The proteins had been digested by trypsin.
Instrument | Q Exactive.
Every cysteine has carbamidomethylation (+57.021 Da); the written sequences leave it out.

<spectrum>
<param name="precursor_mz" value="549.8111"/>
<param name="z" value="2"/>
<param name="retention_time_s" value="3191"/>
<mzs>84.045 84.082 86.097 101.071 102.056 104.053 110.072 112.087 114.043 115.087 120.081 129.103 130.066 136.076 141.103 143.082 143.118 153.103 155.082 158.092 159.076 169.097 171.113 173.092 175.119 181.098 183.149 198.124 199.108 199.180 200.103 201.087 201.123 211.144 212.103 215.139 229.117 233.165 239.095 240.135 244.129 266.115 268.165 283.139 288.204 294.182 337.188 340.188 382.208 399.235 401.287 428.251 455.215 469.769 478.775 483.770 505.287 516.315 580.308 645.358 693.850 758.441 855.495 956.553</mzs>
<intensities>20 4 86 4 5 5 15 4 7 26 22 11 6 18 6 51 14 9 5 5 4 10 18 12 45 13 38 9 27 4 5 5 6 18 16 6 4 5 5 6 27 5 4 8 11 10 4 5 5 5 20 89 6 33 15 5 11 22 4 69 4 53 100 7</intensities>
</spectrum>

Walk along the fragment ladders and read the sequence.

For the precursor at m/z 549.8111 in charge state 2+, the neutral mass is 1097.608 Da.

y fragments, read from the C-terminus, starting with one water and one proton (19.018):
y1 175.119: +156.101 = R
y2 288.204: +113.085 = L/I
y3 401.287: +113.083 = L/I
y4 516.315: +115.028 = D
y5 645.358: +129.043 = E
y6 758.441: +113.083 = L/I
y7 855.495: +97.054 = P
Between the last y ion and the whole peptide (MH+): 243.12 = possibly D + K, or G + W, or R + S (order not shown)

b series, N-terminal end first, starting from the mass of a proton (1.007):
b2 143.082: +142.075 = a mass that would fit A + A
b3 244.129: +101.047 = T

Partial sequence: {142.075}TPLEDLLR. L = Leu or Ile.

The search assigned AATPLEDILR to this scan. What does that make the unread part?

142.075 = AA (calculated 142.074)
Its calculated mass is 1097.608 Da, and the precursor gives 1097.608.

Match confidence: firm
Fragment ions: 84.05 Imm-E-H2O, 86.10 Imm-L/I, 102.06 Imm-E, 112.09 Imm-R-NH3, 115.09 a2, 143.08 b2, 155.08 internal AT-H2O, 158.09 y1-NH3, 171.11 internal TP-CO, 173.09 internal AT, 175.12 y1, 181.10 internal TP-H2O, 183.15 internal PL-CO, 199.11 internal TP, 201.12 internal DI-CO, 211.14 internal PL, 229.12 internal DI, 244.13 b3, 288.20 y2, 340.19 internal PLE, 401.29 y3, 428.25 y7 2+, 455.22 internal PLED, 469.77 y8-H2O 2+, 478.78 y8 2+, 505.29 y9-H2O 2+, 516.32 y4, 645.36 y5, 758.44 y6, 855.50 y7